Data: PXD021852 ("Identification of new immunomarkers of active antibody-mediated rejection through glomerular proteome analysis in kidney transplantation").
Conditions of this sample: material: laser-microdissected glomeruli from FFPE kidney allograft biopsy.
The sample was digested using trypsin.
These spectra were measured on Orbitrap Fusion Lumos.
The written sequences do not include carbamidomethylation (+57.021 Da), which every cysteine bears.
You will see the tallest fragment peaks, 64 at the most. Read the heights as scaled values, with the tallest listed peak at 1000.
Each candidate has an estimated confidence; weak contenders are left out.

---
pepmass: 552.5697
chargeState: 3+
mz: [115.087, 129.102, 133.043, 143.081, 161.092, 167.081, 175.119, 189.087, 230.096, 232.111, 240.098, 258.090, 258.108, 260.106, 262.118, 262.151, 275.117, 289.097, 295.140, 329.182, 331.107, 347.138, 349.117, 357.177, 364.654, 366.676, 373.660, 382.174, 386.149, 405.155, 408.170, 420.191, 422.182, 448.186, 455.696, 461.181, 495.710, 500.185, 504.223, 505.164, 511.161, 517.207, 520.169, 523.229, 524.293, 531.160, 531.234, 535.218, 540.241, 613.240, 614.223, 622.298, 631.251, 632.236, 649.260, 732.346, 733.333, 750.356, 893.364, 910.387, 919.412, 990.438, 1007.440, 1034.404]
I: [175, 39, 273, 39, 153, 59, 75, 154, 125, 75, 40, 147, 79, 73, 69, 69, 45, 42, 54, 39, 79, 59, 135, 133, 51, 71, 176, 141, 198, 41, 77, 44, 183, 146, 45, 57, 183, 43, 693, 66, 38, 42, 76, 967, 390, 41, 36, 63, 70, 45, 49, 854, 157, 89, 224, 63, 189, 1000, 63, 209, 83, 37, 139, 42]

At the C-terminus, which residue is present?
Residue: arginine (R).

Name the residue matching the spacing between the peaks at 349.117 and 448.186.
The step is 99.069; valine (V) has residue mass 99.068 and matches it.

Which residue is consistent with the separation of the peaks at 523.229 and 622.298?
The spacing of 99.069 matches valine (V), whose residue mass is 99.068.

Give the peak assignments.
175.119 -> y1 +R | 262.151 -> y2 +S | 422.182 -> y3 +C | 523.229 -> y4 +T | 262.118 -> y4²⁺ | 622.298 -> y5 +V | 750.356 -> y6 +Q | 910.387 -> y7 +C | 455.696 -> y7²⁺ | 1007.440 -> y8 +P | 504.223 -> y8²⁺ | 189.087 -> b2 +TS | 349.117 -> b3 +C | 448.186 -> b4 +V | 535.218 -> b5 +S | 649.260 -> b6 +N | 1034.404 -> b9 +PCQ | 405.155 -> y3-NH3 | 732.346 -> y6-H2O | 733.333 -> y6-NH3 | 366.676 -> y6-H2O²⁺ | 893.364 -> y7-NH3 | 495.710 -> y8-NH3²⁺ | 331.107 -> b3-H2O | 517.207 -> b5-H2O | 631.251 -> b6-H2O | 632.236 -> b6-NH3 | 161.092 -> a2 | 420.191 -> a4 | 230.096 -> internal PC-CO | 232.111 -> internal CV-CO | 258.090 -> internal PC | 260.106 -> internal CV | 289.097 -> internal CQ | 329.182 -> internal QVT | 347.138 -> internal SCV | 386.149 -> internal PCQ | 461.181 -> internal CVSN | 133.043 -> Imm-C(cam)

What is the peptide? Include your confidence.
TSCVSNPCQVTCSR
Estimated probability: 0.99
Also possible: none

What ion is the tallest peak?
m/z: 750.356 | Ion: y6 | Description: the last 6 residues (QVTCSR), charge 1+

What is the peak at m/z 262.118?
The peak at m/z 262.118 is the ion y4²⁺, which here means the last 4 residues (TCSR), charge 2+.